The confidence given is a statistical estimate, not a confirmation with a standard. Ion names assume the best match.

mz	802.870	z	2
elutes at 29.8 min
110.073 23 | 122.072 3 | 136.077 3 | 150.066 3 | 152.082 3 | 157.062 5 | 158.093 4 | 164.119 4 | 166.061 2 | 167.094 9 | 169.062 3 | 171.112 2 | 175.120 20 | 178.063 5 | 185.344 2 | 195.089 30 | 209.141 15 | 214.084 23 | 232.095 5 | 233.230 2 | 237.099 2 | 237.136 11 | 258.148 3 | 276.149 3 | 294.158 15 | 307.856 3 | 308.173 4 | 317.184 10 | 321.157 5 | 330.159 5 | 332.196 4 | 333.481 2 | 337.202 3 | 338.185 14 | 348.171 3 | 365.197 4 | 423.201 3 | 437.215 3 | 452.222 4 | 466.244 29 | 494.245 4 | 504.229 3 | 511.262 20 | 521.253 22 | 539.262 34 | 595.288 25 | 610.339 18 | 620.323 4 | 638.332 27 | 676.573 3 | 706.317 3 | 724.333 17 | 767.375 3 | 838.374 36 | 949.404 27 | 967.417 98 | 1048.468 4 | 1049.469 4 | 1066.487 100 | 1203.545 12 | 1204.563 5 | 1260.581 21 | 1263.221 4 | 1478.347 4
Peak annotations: 175.120 = y1 +R, 338.185 = y2 +Y, 466.244 = y3 +Q, 595.288 = y4 +E, 724.333 = y5 +E, 838.374 = y6 +N, 967.417 = y7 +E, 1066.487 = y8 +V, 1203.545 = y9 +H, 1260.581 = y10 +G, 232.095 = b3 +SSG, 539.262 = b6 +LGH, 638.332 = b7 +V, 767.375 = b8 +E, 158.093 = y1-NH3, 321.157 = y2-NH3, 706.317 = y5-H2O, 949.404 = y7-H2O, 1048.468 = y8-H2O, 1049.469 = y8-NH3, 157.062 = b2-H2O, 214.084 = b3-H2O, 521.253 = b6-H2O, 620.323 = b7-H2O, 610.339 = a7, 167.094 = internal GH-CO, 195.089 = internal GH, 209.141 = internal HV-CO, 237.136 = internal HV, 258.148 = internal SGL, 294.158 = internal GHV, 308.173 = internal LGH, 365.197 = internal GLGH, 423.201 = internal GHVE, 110.073 = imm H, 136.077 = imm Y
Candidates:
#1 SSGLGHVENEEQYR - very high, 99%
Chemical formula: C66H101N21O26
Cleavages seen: 11 of 13
Taxon: Homo sapiens
Measured neutral mass: 1603.725 Da

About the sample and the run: Source species: Homo sapiens. The fragmentation method was HCD.